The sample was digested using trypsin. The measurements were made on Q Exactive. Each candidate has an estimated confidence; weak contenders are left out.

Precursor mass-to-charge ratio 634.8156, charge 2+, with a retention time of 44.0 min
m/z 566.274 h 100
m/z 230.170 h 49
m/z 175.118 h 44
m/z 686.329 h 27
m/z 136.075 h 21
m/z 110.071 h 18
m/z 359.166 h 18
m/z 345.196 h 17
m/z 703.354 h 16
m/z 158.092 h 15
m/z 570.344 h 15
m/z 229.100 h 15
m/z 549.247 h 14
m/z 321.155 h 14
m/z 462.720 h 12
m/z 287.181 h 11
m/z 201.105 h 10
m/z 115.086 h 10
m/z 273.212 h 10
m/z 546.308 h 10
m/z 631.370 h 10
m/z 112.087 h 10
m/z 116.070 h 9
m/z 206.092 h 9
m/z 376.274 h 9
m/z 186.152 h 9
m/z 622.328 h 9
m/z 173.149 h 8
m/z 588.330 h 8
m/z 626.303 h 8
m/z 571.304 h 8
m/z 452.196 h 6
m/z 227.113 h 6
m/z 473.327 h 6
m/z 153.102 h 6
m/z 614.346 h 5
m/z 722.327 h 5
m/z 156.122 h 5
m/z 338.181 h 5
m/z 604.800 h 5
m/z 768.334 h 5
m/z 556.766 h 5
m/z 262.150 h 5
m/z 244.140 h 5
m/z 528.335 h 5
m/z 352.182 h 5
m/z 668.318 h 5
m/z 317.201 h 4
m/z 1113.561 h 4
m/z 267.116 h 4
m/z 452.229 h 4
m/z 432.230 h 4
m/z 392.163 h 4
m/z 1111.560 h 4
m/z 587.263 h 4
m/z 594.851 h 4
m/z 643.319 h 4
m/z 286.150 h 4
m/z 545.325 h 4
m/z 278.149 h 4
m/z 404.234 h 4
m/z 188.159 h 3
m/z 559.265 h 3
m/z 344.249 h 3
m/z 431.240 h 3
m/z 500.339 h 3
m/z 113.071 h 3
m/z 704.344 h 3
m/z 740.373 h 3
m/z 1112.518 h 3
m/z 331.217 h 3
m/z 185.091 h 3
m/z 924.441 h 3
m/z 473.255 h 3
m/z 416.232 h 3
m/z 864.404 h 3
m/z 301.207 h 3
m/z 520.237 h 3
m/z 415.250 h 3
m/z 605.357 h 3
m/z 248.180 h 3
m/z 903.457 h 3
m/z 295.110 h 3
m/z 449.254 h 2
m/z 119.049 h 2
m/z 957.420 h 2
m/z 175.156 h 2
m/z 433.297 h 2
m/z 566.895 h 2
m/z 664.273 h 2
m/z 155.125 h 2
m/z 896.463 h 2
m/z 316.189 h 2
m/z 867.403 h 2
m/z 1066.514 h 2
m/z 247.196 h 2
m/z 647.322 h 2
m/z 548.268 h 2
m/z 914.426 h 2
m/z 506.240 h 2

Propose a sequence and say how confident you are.
(tmt)-DSRDPMYR, 99%

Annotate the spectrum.
175.12 [y1], 338.18 [y2], 566.27 [y4], 924.44 [y7], 462.72 [y7²⁺], 345.20 [b1], 432.23 [b2], 588.33 [b3], 703.35 [b4], 352.18 [b4²⁺], 158.09 [y1-NH3], 321.16 [y2-NH3], 452.20 [y3-NH3], 549.25 [y4-NH3], 664.27 [y5-NH3], 571.30 [b3-NH3], 686.33 [b4-NH3], 914.43 [b6-NH3], 317.20 [a1], 404.23 [a2], 626.30 [precursor-NH3²⁺], 201.11 [internal-PM-CO], 229.10 [internal-PM], 244.14 [internal-SR], 267.12 [internal-MY-CO], 295.11 [internal-MY], 359.17 [internal-SRD], 392.16 [internal-PMY], 112.09 [immonium R-NH3], 136.08 [immonium Y], 230.17 [intact tag]

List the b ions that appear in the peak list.
b1, b2, b3 and b4.